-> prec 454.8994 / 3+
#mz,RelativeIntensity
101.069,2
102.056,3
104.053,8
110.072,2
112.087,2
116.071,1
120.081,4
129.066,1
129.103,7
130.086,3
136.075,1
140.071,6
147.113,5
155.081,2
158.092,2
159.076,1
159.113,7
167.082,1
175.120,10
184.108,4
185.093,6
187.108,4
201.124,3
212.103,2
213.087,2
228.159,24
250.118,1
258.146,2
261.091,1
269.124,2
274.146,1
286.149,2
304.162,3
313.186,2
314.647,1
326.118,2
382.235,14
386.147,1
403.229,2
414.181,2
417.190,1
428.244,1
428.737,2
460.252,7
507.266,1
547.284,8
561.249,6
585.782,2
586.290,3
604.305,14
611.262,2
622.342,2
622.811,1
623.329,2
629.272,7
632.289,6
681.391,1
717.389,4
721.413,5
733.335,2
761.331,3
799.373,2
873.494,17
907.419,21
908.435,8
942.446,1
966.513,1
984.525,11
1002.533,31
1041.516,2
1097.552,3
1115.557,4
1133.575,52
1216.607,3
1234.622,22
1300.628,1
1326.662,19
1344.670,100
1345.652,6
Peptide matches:
  QTMERIGSGVER	99%
Modifications: none; Chemical formula: C54H95N19O20S; Intensity explained: 44%; Bonds covered: 11 of 11; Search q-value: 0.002; From protein: Heterogeneous nuclear ribonucleoprotein M (HNRNPM, P52272); Location: 474-485; Observed mass: 1361.676 Da; Order not shown by the fragments: none
Annotation: y10 at 1133.575 | y9 at 1002.533 | y11 at 1234.622 | y8 at 873.494 | y6 at 604.305 | y9-H2O at 984.525 | y1 at 175.120 | immonium M at 104.053 | y5 at 547.284 | y4 at 460.252 | b5-NH3 at 629.272 | y10-H2O at 1115.557 | y7 at 717.389 | immonium E at 102.056 | y11-H2O at 1216.607 | y2 at 304.162 | y6-H2O at 586.290 | b2-H2O at 212.103 | b2-NH3 at 213.087 | internal IGS at 258.146 | b10-H2O at 1041.516 | b7-NH3 at 799.373 | y2-H2O at 286.149 | immonium R-NH3 at 112.087 | b11-H2O^2 at 585.782 | y1-NH3 at 158.092 | y3 at 403.229 | y8-NH3^2 at 428.737 | internal ME at 261.091 | y8-H2O^2 at 428.244 | y5^2 at 274.146 | b5-H2O^2 at 314.647 | b9-H2O at 942.446 | internal MER at 417.190

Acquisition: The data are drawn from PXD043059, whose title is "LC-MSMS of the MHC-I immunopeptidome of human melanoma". Origin (species): Homo sapiens. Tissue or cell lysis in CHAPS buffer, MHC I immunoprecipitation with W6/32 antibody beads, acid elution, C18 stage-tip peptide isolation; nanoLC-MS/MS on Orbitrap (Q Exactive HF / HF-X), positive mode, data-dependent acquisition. Sample conditions: extract: MHC class I immunoprecipitated peptides. Prep note: protease digestion skipped.